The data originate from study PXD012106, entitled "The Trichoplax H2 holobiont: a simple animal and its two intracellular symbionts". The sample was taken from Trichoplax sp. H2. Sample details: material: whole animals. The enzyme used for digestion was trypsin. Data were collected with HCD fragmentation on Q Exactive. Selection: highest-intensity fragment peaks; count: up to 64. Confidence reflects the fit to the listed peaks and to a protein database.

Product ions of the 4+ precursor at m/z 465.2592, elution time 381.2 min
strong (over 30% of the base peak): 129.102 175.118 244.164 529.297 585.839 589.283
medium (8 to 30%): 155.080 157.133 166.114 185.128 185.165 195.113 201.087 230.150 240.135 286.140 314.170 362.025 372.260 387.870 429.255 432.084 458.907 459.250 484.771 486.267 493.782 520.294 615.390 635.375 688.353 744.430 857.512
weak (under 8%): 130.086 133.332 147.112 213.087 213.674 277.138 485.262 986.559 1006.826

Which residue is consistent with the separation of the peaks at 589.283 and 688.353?
The spacing of 99.070 matches valine (V), whose residue mass is 99.068.

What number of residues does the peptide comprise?
16 residues.

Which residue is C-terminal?
Lysine [K].

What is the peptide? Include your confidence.
TKETEVLAELEKDKPK
Confidence: secure, 99%

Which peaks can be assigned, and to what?
y1-18 = 129.102; y9^2+ = 529.297; y10^2+ = 585.839; y2 = 244.164; b5 = 589.283; y8-18^2+ = 484.771; y9-18^2+ = 520.294; y11^2+ = 635.375; LAE internal = 314.170; b6 = 688.353; LA-28 internal = 157.133; AE internal = 201.087; y7 = 857.512; y6 = 744.430; y3 = 372.260; y5 = 615.390; LA internal = 185.128; b5-18^2+ = 286.140; b2 = 230.150; y7^2+ = 429.255; y8^2+ = 493.782; y1-17 = 130.086; y1 = 147.112; y8 = 986.559; y8-17^2+ = 485.262

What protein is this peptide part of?
Regucalcin (TRIADDRAFT_54463, B3RS39, Trichoplax adhaerens), residues 110 to 125.